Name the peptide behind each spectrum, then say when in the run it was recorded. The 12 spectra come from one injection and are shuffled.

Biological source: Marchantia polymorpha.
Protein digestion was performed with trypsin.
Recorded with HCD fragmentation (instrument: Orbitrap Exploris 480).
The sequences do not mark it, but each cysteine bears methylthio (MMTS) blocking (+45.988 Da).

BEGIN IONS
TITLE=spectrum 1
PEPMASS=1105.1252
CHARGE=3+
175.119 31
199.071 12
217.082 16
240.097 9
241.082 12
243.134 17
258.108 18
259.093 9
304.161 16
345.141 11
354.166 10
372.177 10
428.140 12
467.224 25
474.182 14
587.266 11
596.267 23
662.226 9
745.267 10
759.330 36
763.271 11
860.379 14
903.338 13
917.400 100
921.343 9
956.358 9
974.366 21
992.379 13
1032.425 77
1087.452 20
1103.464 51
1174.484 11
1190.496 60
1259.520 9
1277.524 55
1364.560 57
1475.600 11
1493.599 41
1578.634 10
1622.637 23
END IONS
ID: SEDGGSETGTALSEQELEESSSADGTYEYER, probability 99%
Peak annotations:
y1 175.12
b2-18 199.07
b2 217.08
int(EQ-18) 240.10
int(EE-18) 241.08
int(EL) 243.13
int(EQ) 258.11
int(EE) 259.09
y2 304.16
int(SEQ) 345.14
int(ELE-18) 354.17
int(ELE) 372.18
b5-18 428.14
y3 467.22
int(SEQE) 474.18
y4 596.27
b7 662.23
b8-18 745.27
y5 759.33
b8 763.27
y6 860.38
b10-18 903.34
y7 917.40
b10 921.34
b11-18 974.37
b11 992.38
y8 1032.43
b12-18 1087.45
y9 1103.46
b13-18 1174.48
y10 1190.50
y11-18 1259.52
y11 1277.52
y12 1364.56
y13-18 1475.60
y13 1493.60
b16 1578.63
y14 1622.64
Recorded at 82.6 min

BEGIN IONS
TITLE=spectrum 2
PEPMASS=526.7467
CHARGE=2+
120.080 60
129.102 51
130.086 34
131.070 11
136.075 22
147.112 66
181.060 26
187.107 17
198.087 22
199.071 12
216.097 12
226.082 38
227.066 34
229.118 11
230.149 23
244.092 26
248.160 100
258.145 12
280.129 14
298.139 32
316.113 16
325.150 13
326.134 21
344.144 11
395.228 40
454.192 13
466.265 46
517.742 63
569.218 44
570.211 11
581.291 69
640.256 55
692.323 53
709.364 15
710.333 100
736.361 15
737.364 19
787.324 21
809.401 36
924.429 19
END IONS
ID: QDVEDAFTK, probability 99%
Peak annotations:
imm(F) 120.08
y1-18 129.10
y1-17 130.09
y1 147.11
a2 216.10
b2-18 226.08
b2-17 227.07
int(VE) 229.12
y2-18 230.15
b2 244.09
y2 248.16
int(EDA) 316.11
b3-18 325.15
b3-17 326.13
int(DVE) 344.14
y3 395.23
b4-18 454.19
y4 466.27
precursor-18^2+ 517.74
b5-18 569.22
y5 581.29
b6-18 640.26
y6-18 692.32
y6 710.33
b7-18 787.32
y7 809.40
y8 924.43
Recorded at 54.3 min

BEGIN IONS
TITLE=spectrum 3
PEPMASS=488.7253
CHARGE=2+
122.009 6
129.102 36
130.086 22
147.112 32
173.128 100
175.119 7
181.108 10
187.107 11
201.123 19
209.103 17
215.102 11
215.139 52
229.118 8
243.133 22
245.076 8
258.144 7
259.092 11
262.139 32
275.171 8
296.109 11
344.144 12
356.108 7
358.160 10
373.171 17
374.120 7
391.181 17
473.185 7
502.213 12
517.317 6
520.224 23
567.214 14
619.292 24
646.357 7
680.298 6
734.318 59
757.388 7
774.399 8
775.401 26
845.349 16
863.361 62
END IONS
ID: IEDVEEDK, probability 99%
Peak annotations:
y1-18 129.10
y1-17 130.09
y1 147.11
int(DV-28) 187.11
int(VE-28) 201.12
int(DV) 215.10
a2 215.14
int(VE) 229.12
b2 243.13
int(ED) 245.08
int(EE) 259.09
y2 262.14
int(EDV) 344.14
int(EED-18) 356.11
b3 358.16
y3-18 373.17
int(EED) 374.12
y3 391.18
int(EDVE) 473.19
y4-18 502.21
y4 520.22
y5 619.29
y6 734.32
y7-18 845.35
y7 863.36
Recorded at 27.4 min

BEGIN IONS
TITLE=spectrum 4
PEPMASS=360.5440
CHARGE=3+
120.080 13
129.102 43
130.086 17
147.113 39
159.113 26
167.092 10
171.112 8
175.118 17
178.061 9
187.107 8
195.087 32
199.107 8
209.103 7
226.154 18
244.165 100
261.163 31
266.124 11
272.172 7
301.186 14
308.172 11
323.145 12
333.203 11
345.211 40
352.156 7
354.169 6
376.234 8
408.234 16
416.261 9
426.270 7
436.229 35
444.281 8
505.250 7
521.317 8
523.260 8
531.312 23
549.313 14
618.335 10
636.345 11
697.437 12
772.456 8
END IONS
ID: LGHAGLSVTPK, probability 99%
Peak annotations:
y1-18 129.10
y1-17 130.09
y1 147.11
int(SV-28) 159.11
int(GH-28) 167.09
b2 171.11
int(SV) 187.11
int(GH) 195.09
int(TP) 199.11
int(HA) 209.10
y2-18 226.15
y2 244.17
int(GHA) 266.12
b3 308.17
int(GHAG) 323.15
y3 345.21
a5 408.23
y4-18 426.27
b5 436.23
y4 444.28
a6 521.32
y5 531.31
b6 549.31
b7-18 618.34
b7 636.35
y8 772.46
Recorded at 34.5 min

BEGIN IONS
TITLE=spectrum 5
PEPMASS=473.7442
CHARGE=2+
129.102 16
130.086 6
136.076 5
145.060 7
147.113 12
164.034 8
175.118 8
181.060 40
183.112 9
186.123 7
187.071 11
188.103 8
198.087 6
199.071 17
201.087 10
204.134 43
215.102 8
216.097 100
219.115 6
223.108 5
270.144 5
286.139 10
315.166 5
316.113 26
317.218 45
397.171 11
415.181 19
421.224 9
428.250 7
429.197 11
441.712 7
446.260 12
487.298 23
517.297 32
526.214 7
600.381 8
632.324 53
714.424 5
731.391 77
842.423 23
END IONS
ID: SQVDAELGK, probability 99%
Peak annotations:
y1-18 129.10
y1-17 130.09
y1 147.11
y2-18 186.12
int(DA) 187.07
a2 188.10
b2-18 198.09
b2-17 199.07
int(AE) 201.09
y2 204.13
int(VD) 215.10
b2 216.10
int(VDA) 286.14
b3 315.17
int(DAE) 316.11
y3 317.22
int(VDAE) 415.18
y8-18^2+ 421.22
y4-18 428.25
int(DAEL) 429.20
y4 446.26
y5 517.30
y6 632.32
y7 731.39
y8-17 842.42
Recorded at 34.4 min

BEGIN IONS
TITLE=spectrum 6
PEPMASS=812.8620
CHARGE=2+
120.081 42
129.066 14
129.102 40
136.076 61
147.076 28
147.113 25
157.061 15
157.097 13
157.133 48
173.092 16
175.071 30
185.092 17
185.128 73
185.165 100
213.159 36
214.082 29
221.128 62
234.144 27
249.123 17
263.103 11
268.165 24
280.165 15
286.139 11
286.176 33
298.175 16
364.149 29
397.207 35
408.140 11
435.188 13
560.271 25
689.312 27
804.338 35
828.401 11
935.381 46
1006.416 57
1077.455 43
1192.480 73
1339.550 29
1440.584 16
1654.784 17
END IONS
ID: LATFDAAMDEYYSK, probability 99%
Peak annotations:
imm(F) 120.08
y1-18 129.10
imm(Y) 136.08
y1 147.11
a2 157.13
int(AT) 173.09
b2 185.13
int(TF-28) 221.13
y2 234.14
int(TF) 249.12
int(FD) 263.10
b3-18 268.17
b3 286.18
int(TFD) 364.15
y3 397.21
int(DEY) 408.14
int(ATFD) 435.19
y4 560.27
y5 689.31
y6 804.34
y7 935.38
y8 1006.42
y9 1077.46
y10 1192.48
y11 1339.55
y12 1440.58
Recorded at 89.0 min

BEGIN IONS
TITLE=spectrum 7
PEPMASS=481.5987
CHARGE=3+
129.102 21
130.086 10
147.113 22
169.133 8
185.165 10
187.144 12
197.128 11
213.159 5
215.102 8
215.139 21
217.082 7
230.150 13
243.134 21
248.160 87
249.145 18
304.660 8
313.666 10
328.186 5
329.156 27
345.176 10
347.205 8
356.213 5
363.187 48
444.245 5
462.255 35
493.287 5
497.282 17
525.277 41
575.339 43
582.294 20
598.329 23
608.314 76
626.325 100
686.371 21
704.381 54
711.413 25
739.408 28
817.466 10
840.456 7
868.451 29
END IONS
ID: DGRPVTIELVDTK, probability 99%
Peak annotations:
y1-18 129.10
y1-17 130.09
y1 147.11
int(PV-28) 169.13
int(LV-28) 185.17
int(TI-28) 187.14
int(PV) 197.13
int(LV) 213.16
int(VD) 215.10
int(TI) 215.14
int(DT) 217.08
y2-18 230.15
int(IE) 243.13
y2 248.16
b6-18^2+ 304.66
b6^2+ 313.67
int(LVD) 328.19
b3 329.16
y3-18 345.18
y3 363.19
y4-18 444.25
y4 462.26
a5 497.28
b5 525.28
y5 575.34
a6 598.33
b6-18 608.31
b6 626.33
y6-18 686.37
y6 704.38
a7 711.41
b7 739.41
y7 817.47
a8 840.46
b8 868.45
Recorded at 63.7 min

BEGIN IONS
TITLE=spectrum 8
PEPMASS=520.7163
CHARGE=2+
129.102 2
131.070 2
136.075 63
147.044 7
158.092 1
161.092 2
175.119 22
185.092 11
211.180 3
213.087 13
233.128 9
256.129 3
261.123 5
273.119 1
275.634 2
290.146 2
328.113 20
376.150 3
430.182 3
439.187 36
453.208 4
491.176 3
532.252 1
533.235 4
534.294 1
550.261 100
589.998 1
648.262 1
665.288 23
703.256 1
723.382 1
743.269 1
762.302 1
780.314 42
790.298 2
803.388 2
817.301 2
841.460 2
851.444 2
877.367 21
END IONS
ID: YPDDPYDR, probability 99%
Peak annotations:
imm(Y) 136.08
y1-17 158.09
y1 175.12
int(PD-28) 185.09
int(PD) 213.09
a2 233.13
b2 261.12
y2-17 273.12
y4^2+ 275.63
y2 290.15
int(PDD) 328.11
b3 376.15
y7-18^2+ 430.18
y7^2+ 439.19
y3 453.21
b4 491.18
y4-18 532.25
y4-17 533.24
y4 550.26
y5-17 648.26
y5 665.29
int(PDDPYD) 703.26
y6-18 762.30
y6 780.31
y7 877.37
Recorded at 47.9 min

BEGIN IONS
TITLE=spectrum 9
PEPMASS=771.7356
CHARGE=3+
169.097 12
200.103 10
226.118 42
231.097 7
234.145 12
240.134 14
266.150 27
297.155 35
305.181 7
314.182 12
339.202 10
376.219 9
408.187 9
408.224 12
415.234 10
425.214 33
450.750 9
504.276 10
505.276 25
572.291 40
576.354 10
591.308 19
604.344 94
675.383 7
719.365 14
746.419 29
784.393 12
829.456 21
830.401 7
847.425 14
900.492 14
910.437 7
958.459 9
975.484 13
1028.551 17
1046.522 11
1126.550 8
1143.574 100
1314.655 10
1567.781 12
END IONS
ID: AAPPAPAAVPQAQPAQQQSGAAASK, probability 98%
Peak annotations:
int(AP) 169.10
int(QA) 200.10
int(PQ) 226.12
y2 234.15
b3 240.13
int(APP) 266.15
int(PQA) 297.16
y3 305.18
int(PAAV) 339.20
y4 376.22
b5 408.22
int(PQAQ) 425.21
y6 504.28
b6 505.28
y12^2+ 572.29
y7 591.31
y8 719.37
b9 746.42
y16^2+ 784.39
y9-17 830.40
y9 847.43
y10-17 958.46
y10 975.48
y11 1046.52
y12-17 1126.55
y12 1143.57
y16 1567.78
Recorded at 47.3 min

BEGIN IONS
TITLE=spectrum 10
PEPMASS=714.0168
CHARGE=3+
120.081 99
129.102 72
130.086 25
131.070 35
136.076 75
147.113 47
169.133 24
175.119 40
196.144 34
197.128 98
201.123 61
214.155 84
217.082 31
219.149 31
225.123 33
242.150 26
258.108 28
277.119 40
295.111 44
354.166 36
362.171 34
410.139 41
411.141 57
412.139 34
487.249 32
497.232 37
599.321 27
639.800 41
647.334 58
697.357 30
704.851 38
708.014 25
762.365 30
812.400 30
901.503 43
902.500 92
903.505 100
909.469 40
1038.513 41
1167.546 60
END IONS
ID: QLEFVDIQEEYVKDEQK, probability 99%
Peak annotations:
imm(F) 120.08
y1-18 129.10
y1-17 130.09
imm(Y) 136.08
y1 147.11
a2 214.16
b2-17 225.12
b2 242.15
int(QE) 258.11
int(EF) 277.12
b3-17 354.17
int(FVD) 362.17
b5-18 599.32
y10-17^2+ 639.80
y5 647.33
y11^2+ 704.85
precursor-18^3+ 708.01
y12^2+ 762.37
y7 909.47
y8 1038.51
y9 1167.55
Recorded at 89.3 min

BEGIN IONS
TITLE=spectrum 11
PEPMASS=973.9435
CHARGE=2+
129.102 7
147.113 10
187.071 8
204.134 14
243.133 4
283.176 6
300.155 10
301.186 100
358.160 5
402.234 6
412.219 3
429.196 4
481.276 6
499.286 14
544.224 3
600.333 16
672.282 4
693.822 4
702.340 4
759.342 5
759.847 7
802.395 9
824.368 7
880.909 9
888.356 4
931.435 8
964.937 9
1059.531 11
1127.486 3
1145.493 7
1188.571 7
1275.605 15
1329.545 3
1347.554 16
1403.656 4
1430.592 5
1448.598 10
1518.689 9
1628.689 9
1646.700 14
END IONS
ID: GEIEDQSEKESDTPTPGK, probability 99%
Peak annotations:
y1-18 129.10
y1 147.11
b2 187.07
y2 204.13
int(EI) 243.13
y3-18 283.18
b3 300.16
y3 301.19
int(IED) 358.16
y4 402.23
b4 429.20
y5-18 481.28
y5 499.29
b5 544.22
y6 600.33
b6 672.28
y13-17^2+ 693.82
y13^2+ 702.34
y14^2+ 759.85
y8 802.40
y15^2+ 824.37
y16^2+ 880.91
b8 888.36
y9 931.44
precursor-18^2+ 964.94
y10 1059.53
b10-18 1127.49
b10 1145.49
y11 1188.57
y12 1275.61
b12-18 1329.55
b12 1347.55
y13 1403.66
b13-18 1430.59
b13 1448.60
y14 1518.69
b15-18 1628.69
b15 1646.70
Recorded at 33.9 min

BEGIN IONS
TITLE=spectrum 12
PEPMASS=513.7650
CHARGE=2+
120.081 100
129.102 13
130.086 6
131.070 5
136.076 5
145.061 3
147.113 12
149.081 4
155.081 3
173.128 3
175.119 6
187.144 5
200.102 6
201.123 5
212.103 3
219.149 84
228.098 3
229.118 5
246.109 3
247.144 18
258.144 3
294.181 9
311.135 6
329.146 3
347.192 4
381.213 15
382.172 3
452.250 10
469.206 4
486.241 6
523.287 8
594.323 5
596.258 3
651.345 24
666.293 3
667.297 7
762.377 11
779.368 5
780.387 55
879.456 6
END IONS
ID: FVEGAAASFK, probability 99%
Peak annotations:
imm(F) 120.08
y1-18 129.10
y1-17 130.09
y1 147.11
int(GAA) 200.10
int(VE-28) 201.12
a2 219.15
int(VE) 229.12
b2 247.14
y2 294.18
int(EGAA) 329.15
y3 381.21
y4 452.25
y5 523.29
y6 594.32
y7 651.35
y8-18 762.38
y8 780.39
y9 879.46
Recorded at 53.5 min